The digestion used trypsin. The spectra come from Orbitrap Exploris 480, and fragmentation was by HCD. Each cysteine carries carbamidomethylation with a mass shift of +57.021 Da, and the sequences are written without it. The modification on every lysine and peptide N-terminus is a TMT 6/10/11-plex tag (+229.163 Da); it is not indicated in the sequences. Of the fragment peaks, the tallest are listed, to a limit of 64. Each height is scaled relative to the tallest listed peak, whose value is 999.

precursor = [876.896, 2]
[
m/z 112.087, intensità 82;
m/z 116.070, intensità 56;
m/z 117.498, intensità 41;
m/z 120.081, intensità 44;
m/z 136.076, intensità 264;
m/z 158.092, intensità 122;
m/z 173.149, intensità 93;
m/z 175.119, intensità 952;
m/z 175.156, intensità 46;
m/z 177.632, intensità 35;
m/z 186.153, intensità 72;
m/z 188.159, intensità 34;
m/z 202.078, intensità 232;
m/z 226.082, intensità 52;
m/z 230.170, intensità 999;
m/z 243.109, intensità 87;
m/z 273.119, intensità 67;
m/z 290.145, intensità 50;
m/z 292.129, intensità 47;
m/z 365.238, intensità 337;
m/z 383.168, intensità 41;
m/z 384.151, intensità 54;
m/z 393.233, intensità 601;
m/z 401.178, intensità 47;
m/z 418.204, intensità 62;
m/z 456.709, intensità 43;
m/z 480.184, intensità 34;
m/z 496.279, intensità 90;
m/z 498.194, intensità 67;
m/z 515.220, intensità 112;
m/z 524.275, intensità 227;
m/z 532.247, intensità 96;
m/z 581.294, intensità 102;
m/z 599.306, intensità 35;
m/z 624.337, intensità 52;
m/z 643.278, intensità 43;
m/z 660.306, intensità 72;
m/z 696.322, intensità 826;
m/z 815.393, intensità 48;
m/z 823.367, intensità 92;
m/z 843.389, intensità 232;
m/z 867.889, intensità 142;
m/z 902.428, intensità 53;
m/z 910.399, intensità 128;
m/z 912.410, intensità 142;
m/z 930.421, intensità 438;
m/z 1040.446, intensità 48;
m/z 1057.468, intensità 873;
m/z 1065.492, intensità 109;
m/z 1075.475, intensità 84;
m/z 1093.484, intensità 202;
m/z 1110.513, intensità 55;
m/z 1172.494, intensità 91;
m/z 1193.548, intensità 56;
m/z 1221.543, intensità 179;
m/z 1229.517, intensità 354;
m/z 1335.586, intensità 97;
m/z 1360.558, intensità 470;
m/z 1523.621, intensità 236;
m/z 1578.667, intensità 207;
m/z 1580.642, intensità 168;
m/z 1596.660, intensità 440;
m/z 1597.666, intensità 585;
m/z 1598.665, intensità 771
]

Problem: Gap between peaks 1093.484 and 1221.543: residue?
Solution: The spacing of 128.059 matches glutamine (Q), whose residue mass is 128.059.

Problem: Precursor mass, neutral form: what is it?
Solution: Take the m/z, subtract 1.00728, multiply what remains by 2, and you get 1751.777 Da.

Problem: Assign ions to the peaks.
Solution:
mz,ion
175.119,y(1)
290.145,y(2)
418.204,y(3)
532.247,y(4)
660.306,y(5)
823.367,y(6)
910.399,y(7)
1057.468,y(8)
1172.494,y(9)
1229.517,y(10)
1360.558,y(11)
393.233,b(1)
524.275,b(2)
581.294,b(3)
696.322,b(4)
843.389,b(5)
930.421,b(6)
1093.484,b(7)
1221.543,b(8)
1335.586,b(9)
1578.667,b(11)
158.092,y(1)-17
273.119,y(2)-17
401.178,y(3)-17
515.220,y(4)-17
643.278,y(5)-17
1040.446,y(8)-17
912.410,b(6)-18
1075.475,b(7)-18
365.238,a(1)
496.279,a(2)
815.393,a(5)
902.428,a(6)
1065.492,a(7)
1193.548,a(8)
867.889,precursor-18^2
243.109,internal QN
292.129,internal YQ
112.087,immonium R-17
120.081,immonium F
136.076,immonium Y
230.170,intact tag

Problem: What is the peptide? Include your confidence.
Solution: YMGDFSYQNQDR
ID confidence: 0.99

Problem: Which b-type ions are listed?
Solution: b1, b2, b3, b4, b5, b6, b7, b8, b9 and b11.

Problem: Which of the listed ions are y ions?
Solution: y1, y2, y3, y4, y5, y6, y7, y8, y9, y10 and y11.